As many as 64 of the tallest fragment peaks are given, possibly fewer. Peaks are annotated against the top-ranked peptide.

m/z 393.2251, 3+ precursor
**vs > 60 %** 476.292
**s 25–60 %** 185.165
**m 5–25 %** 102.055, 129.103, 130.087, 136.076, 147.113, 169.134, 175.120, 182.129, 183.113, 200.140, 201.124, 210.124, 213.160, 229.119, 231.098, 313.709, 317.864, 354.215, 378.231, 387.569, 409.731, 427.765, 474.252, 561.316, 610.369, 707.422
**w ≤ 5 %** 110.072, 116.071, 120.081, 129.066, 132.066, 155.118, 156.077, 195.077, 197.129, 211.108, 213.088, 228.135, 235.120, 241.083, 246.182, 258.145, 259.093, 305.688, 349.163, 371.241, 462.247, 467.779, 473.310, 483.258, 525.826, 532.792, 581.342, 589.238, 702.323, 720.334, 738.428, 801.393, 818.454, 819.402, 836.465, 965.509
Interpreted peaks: 102.06 = E immonium | 110.07 = H immonium | 129.10 = y1-H2O+ | 130.09 = y1-NH3+ | 147.11 = y1+ | 185.17 = a2+ | 213.16 = b2+ | 246.18 = y2+ | 305.69 = y5++ | 349.16 = internal-PHN | 354.22 = y6++ | 409.73 = y7-H2O++ | 462.25 = internal-PHNL | 473.31 = y4+ | 474.25 = y8-H2O++ | 483.26 = y8++ | 532.79 = y9++ | 561.32 = internal-PHNLV | 610.37 = y5+ | 707.42 = y6+ | 801.39 = b7-H2O+ | 818.45 = y7-H2O+ | 819.40 = b7+ | 836.47 = y7+ | 965.51 = y8+
Putative peptide: LVEEPHNLVK
Probability: 99%
Theoretical neutral mass: 1176.6503 Da
Precursor error: +2.7 ppm
Backbone bonds with an ion: 9 of 9
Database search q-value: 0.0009
Order not fixed by the main ion series: none

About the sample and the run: Sample conditions: organism: Panthera tigris; material: bone; setting: modern museum specimen; extract: ammonium bicarbonate extraction, trypsin digestion. Enzyme used for proteolysis: trypsin. Instrument used: Orbitrap Exploris 480. Fragmentation used: HCD.